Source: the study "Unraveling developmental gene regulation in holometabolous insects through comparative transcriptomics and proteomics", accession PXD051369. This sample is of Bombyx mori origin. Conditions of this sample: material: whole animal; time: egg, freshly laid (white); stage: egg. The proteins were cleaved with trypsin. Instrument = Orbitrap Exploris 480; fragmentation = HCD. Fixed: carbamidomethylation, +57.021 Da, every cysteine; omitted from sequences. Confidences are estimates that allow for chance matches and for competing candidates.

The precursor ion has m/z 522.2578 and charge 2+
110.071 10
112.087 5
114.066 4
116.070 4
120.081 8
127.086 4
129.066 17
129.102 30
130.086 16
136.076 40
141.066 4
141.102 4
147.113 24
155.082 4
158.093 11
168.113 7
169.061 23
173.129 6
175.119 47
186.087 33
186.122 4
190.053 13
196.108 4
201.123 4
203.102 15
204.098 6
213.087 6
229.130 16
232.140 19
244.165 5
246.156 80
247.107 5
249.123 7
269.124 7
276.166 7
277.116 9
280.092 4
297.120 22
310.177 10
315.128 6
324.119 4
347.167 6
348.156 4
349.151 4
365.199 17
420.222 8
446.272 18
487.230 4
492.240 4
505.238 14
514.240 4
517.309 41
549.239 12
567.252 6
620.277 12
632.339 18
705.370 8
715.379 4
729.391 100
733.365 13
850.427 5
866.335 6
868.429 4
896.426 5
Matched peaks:
175.119,y(1) +R
276.166,y(2) +T
446.272,y(4) +GL
517.309,y(5) +A
632.339,y(6) +D
729.391,y(7) +P
365.199,y(7)²⁺
315.128,b(3) +EGQ
158.093,y(1)-NH3
420.222,y(8)-H2O²⁺
169.061,b(2)-H2O
297.120,b(3)-H2O
112.087,R-NH3 immonium
Hits:
  EGQPDAGLTR, very high
Modified residues: none | Elemental formula: C42H70N14O17 | Calculated monoisotopic mass: 1042.5043 Da | Precursor error: -3.1 ppm | Explained intensity: 37% | Bond coverage: 6 of 9